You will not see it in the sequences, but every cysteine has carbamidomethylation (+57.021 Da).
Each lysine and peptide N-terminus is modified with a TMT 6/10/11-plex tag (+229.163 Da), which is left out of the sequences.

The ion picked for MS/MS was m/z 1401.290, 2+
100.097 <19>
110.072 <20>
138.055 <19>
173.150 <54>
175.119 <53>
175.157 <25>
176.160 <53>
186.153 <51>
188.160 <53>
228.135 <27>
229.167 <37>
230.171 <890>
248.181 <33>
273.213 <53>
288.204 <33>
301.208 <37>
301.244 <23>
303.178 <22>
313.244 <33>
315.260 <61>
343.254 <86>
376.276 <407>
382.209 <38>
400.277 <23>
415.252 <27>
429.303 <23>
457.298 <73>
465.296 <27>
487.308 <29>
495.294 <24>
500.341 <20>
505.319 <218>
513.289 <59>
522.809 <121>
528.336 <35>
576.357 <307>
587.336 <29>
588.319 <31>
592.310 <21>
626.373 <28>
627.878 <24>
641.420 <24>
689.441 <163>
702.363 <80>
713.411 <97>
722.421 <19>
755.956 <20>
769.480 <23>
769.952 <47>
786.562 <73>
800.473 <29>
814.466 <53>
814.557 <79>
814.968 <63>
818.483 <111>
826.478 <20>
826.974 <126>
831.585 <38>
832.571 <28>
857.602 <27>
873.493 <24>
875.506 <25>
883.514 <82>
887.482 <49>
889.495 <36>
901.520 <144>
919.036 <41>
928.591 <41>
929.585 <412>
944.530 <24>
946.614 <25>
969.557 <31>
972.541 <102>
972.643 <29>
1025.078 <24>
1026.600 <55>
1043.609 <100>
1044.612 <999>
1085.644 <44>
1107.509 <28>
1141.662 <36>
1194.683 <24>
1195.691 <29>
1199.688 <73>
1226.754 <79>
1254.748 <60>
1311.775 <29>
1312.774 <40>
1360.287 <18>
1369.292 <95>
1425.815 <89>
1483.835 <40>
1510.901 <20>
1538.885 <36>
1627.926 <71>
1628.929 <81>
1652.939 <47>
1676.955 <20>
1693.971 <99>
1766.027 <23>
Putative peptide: LNKDDPIGNINLAM(ox)EIAEK
Posterior probability: 99%
Backbone bonds with an ion: 18 of 18 | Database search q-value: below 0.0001 | Protein match: Alpha-actinin-2 (Actn2, Q9JI91) | Taxon: Mus musculus | Measured neutral mass: 2800.565 Da | Order not fixed by the main ion series: none
Ion assignments:
228.135: NI internal
230.171: intact tag
315.260: a1
343.254: b1
376.276: y1
382.209: PIGN internal
429.303: a2
457.298: b2
487.308: y2-18
495.294: PIGNI internal
505.319: y2
576.357: y3
587.336: NKD internal
588.319: KDD internal
689.441: y4
702.363: NKDD internal
713.411: b9(2+)
769.952: b10(2+)
786.562: a3
800.473: y5-18
814.557: b3
818.483: y5
826.974: b11(2+)
883.514: b12(2+)
901.520: y6-64
919.036: b13(2+)
929.585: b4
1026.600: b5-18
1044.612: b5
1085.644: y8-64
1141.662: b6
1199.688: y9-64
1226.754: a7
1254.748: b7
1311.775: b8
1312.774: y10-64
1369.292: parent-64(2+)
1425.815: b9
1483.835: y12-64
1510.901: a10
1538.885: b10
1652.939: b11
1693.971: y14-64
1766.027: b12

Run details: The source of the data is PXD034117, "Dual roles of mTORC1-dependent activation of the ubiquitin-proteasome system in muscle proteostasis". Sample species: Mus musculus. Gastrocnemius or tibialis anterior lysed in SDC, trypsin digested, TMT 10-plex labeled, high-pH fractionated into 12 fractions; nanoLC (EASY-nLC 1000, C18, 90 min gradient) on Q Exactive HF, HCD. Sample conditions: material: skeletal muscle. The proteins were cleaved with trypsin. The measurements were made on Q Exactive HF.